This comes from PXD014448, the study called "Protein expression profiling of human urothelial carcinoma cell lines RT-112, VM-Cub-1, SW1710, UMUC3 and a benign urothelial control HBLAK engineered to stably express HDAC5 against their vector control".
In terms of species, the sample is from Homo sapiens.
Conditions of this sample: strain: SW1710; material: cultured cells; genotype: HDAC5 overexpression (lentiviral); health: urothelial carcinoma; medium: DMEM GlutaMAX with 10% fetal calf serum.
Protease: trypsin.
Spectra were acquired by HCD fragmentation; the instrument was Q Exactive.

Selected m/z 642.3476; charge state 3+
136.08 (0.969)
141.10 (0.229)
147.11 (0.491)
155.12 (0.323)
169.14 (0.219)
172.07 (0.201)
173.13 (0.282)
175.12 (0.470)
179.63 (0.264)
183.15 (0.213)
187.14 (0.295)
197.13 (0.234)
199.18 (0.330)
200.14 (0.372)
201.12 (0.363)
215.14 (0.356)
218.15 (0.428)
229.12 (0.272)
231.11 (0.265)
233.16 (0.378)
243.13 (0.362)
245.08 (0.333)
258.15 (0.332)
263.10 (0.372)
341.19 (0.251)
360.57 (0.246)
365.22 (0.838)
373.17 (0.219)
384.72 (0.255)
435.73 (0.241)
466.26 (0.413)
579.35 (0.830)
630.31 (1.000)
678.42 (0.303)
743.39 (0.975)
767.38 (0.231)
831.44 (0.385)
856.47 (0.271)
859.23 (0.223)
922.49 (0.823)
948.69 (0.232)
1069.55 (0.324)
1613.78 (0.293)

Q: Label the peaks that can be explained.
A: 147.11 = y1; 218.15 = y2; 365.22 = y3; 466.26 = y4; 579.35 = y5; 678.42 = y6; 922.49 = y8; 1069.55 = y9; 258.15 = b2; 630.31 = b6; 743.39 = b7; 856.47 = b8; 200.14 = y2-H2O; 201.12 = y2-NH3; 341.19 = b3-H2O; 187.14 = LT-CO internal; 197.13 = LT-H2O internal; 215.14 = LT internal; 229.12 = EV internal; 243.13 = EI internal; 245.08 = DE internal; 263.10 = FD internal; 373.17 = ETAA internal

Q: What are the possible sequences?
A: KETAAEILFDEVLTFAK
Match probability: 99%
Not ruled out: none in contention